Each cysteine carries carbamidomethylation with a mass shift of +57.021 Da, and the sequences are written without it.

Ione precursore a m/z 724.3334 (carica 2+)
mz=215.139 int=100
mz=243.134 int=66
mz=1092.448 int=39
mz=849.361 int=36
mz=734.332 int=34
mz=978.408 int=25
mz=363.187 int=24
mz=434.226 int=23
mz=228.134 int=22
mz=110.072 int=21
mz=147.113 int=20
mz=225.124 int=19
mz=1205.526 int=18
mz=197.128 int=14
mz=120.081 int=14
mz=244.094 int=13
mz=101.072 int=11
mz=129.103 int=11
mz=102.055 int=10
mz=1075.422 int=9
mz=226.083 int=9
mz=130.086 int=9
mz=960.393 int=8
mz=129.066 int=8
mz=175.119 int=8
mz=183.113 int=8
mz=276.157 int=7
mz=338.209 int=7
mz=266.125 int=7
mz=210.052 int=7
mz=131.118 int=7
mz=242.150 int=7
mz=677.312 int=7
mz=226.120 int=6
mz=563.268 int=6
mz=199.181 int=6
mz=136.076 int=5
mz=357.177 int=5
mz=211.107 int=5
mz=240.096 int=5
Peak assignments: 147.113 is y1, 276.157 is y2, 363.187 is y3, 434.226 is y4, 563.268 is y5, 677.312 is y6, 734.332 is y7, 849.361 is y8, 978.408 is y9, 1092.448 is y10, 1205.526 is y11, 243.134 is b2, 129.103 is y1-H2O, 130.086 is y1-NH3, 960.393 is y9-H2O, 1075.422 is y10-NH3, 225.124 is b2-H2O, 338.209 is b3-H2O, 102.055 is a1, 215.139 is a2, 226.083 is int(NE-H2O), 228.134 is int(LN), 244.094 is int(NE), 357.177 is int(LNE)
Proposed peptides: {"ELLNEDGNEASEK": "99%"}
Molecular formula: C58H94N16O27 | Monoisotopic mass: 1446.6474 Da | Bonds covered: 11 of 12 | Observed mass: 1446.652 Da

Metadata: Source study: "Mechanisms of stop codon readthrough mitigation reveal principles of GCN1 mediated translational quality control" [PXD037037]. The study covers Caenorhabditis elegans and Homo sapiens. The peptides come from proteins digested with trypsin. Instrument and fragmentation method: Q Exactive HF, HCD.